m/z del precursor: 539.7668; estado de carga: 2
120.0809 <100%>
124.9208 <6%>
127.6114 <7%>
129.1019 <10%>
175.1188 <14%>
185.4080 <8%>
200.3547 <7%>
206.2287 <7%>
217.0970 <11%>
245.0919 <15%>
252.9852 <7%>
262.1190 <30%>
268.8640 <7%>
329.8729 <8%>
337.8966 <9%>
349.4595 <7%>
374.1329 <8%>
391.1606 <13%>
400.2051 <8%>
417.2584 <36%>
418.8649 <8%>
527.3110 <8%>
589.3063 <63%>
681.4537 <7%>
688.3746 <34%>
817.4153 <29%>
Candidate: FNEVGDKNR - 0.99
Mods: none
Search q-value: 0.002
From protein: Protein disulfide-isomerase (PF3D7_0827900, C0H4Y6)
Protein positions: 176-184
Species: Plasmodium falciparum
Order not shown by the fragments: F1-N2, G5-D6, K7-N8
Annotated peaks:
* 175.1188 = y_1
* 417.2584 = y_3
* 589.3063 = y_5
* 688.3746 = y_6
* 817.4153 = y_7
* 262.1190 = b_2
* 391.1606 = b_3
* 400.2051 = y_7-H2O++
* 245.0919 = b_2-NH3
* 374.1329 = b_3-NH3
* 120.0809 = Imm-F

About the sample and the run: The sample comes from Plasmodium falciparum 3D7. Sample details: material: infected red blood cells, mid-trophozoite stage; genotype: PTP7-GFP endogenous tag; treatment: GFP-Trap pull-down of PTP7-GFP; time: mid-trophozoite stage; medium: RPMI 1640 with human serum and AlbuMAX II, human red blood cells; extract: co-immunoprecipitation eluate (GFP-Trap). Digested with trypsin. Instrument: Q Exactive HF.